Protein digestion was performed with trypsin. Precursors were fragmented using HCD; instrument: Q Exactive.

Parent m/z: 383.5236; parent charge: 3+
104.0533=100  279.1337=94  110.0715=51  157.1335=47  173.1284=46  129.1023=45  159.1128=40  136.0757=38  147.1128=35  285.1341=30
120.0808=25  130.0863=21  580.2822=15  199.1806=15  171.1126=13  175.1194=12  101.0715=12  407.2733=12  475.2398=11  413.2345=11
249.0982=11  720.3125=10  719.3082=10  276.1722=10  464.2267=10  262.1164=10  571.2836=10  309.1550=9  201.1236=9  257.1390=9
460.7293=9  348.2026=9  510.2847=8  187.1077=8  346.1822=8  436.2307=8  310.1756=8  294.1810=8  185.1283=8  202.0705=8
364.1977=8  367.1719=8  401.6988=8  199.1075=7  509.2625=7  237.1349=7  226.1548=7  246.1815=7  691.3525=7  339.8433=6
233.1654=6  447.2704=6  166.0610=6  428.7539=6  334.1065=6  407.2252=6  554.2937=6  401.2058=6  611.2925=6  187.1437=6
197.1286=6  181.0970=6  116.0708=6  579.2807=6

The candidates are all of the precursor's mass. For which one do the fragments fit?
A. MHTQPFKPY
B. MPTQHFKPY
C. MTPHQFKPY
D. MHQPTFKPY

MPTQHFKPY (B). Matches (b and y ions) = 4 for A, 7 for B, 4 for C and 4 for D.

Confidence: secure
Peaks accounted for: immonium Q = 101.0715 | immonium M = 104.0533 | immonium H = 110.0715 | immonium F = 120.0808 | immonium Y = 136.0757 | y2 = 279.1337 | y8^3+ = 339.8433 | y5^2+ = 346.1822 | TQH internal = 367.1719 | y6-NH3^2+ = 401.6988 | y3 = 407.2252 | y7^2+ = 460.7293 | b8-H2O^2+ = 475.2398 | y8^2+ = 509.2625 | y4 = 554.2937 | PTQHF internal = 611.2925 | y5 = 691.3525